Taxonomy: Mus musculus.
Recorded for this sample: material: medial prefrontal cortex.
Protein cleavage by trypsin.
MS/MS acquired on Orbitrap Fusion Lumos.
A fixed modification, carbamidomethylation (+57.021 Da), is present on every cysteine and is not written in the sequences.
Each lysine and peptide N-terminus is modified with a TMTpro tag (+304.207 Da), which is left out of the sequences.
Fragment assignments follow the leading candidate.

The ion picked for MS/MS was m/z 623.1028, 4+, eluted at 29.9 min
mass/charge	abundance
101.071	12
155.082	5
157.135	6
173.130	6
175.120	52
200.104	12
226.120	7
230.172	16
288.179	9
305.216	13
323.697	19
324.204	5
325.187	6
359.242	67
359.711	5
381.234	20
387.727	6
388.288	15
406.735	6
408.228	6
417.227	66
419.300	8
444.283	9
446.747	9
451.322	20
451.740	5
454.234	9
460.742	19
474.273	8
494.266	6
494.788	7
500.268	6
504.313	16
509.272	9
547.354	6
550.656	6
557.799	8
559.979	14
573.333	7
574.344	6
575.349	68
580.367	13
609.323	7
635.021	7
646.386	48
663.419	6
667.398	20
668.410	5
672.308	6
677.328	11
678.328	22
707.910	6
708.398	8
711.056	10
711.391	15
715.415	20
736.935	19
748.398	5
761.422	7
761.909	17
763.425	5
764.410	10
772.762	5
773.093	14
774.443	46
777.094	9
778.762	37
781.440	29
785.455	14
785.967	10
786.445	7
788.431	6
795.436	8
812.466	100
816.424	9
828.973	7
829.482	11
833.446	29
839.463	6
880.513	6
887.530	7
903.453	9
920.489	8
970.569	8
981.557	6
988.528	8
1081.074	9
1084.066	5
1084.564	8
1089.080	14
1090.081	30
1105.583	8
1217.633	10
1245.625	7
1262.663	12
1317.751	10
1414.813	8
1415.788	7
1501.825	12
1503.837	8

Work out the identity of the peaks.
175.120 y1 +R; 359.242 y3 +AI; 474.273 y4 +D; 715.415 y7 +GAL; 812.466 y8 +P; 406.735 y8++; 736.935 y11++ +PMK; 785.455 y12++ +P; 828.973 y13++ +S; 359.711 b3++ +REQ; 833.446 b4 +D; 417.227 b4++; 920.489 b5 +S; 460.742 b5++; 509.272 b6++ +P; 557.799 b7++ +P; 1245.625 b8 +M; 839.463 b9++ +K; 559.979 b9+++; 635.021 b12+++ +PGA; 711.056 b14+++ +LD; 795.436 y8-NH3; 573.333 b2-NH3; 816.424 b4-NH3; 408.228 b4-H2O++; 903.453 b5-NH3; 451.740 b5-H2O++; 500.268 b6-H2O++; 1217.633 a8; 226.120 internal PGA; 454.234 internal PGALD; 101.071 Imm-Q; 305.216 whole tag; 711.391 b14+++ M+1; 829.482 y13++ M+1

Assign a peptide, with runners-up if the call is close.
REQDSPPMKPGALDAIR (confident, 99%)
Another precursor seems to contribute: AAGAAQLTVNSEK [z=3] - 451.322 y1; 504.313 b3; 575.349 b4; 580.367 y2; 646.386 b5; 667.398 y3; 774.443 b6; 781.440 y4; 880.513 y5; 887.530 b7; 981.557 y6